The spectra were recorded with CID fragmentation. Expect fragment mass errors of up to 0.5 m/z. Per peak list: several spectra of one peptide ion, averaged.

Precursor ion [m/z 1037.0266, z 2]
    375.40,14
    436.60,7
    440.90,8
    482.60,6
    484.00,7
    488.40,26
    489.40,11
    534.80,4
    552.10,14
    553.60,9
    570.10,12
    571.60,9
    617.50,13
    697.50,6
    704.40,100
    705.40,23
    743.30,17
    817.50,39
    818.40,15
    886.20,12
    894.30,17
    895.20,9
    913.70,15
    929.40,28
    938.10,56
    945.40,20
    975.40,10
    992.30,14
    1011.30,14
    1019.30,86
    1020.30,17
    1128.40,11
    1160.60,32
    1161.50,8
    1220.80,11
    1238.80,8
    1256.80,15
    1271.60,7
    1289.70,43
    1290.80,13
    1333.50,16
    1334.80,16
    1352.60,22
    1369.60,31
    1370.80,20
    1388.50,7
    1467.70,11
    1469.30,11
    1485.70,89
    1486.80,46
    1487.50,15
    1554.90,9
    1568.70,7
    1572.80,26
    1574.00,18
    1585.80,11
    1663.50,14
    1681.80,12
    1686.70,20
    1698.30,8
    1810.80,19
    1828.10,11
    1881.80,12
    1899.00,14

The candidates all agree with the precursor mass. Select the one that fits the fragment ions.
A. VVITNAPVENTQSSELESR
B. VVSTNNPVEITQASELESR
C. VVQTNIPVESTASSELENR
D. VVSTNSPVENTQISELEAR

(D)
b and y ions matched in the spectrum: 2 for A, 6 for B, 2 for C and 22 for D.

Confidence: 99%
Fragment annotation:
| m/z | ion |
|---|---|
| 375.40 | y3 |
| 484.00 | b5-NH3 |
| 488.40 | y4 |
| 489.40 | y4 isotope |
| 617.50 | y5 |
| 704.40 | y6 |
| 705.40 | y6 isotope |
| 743.30 | y13++ |
| 817.50 | y7 |
| 818.40 | y7 isotope |
| 913.70 | b9 |
| 938.10 | y17++ |
| 945.40 | y8 |
| 1128.40 | b11 |
| 1160.60 | y10 |
| 1161.50 | y10 isotope |
| 1256.80 | b12 |
| 1271.60 | y11-H2O |
| 1289.70 | y11 |
| 1290.80 | y11 isotope |
| 1352.60 | b13-NH3 |
| 1369.60 | b13 |
| 1388.50 | y12 |
| 1467.70 | y13-H2O |
| 1485.70 | y13 |
| 1486.80 | y13 isotope |
| 1568.70 | b15-NH3 |
| 1572.80 | y14 |
| 1574.00 | y14 isotope |
| 1585.80 | b15 |
| 1681.80 | b16-NH3 |
| 1686.70 | y15 |
| 1810.80 | b17-NH3 |
| 1828.10 | b17 |
| 1881.80 | b18-NH3 |
| 1899.00 | b18 |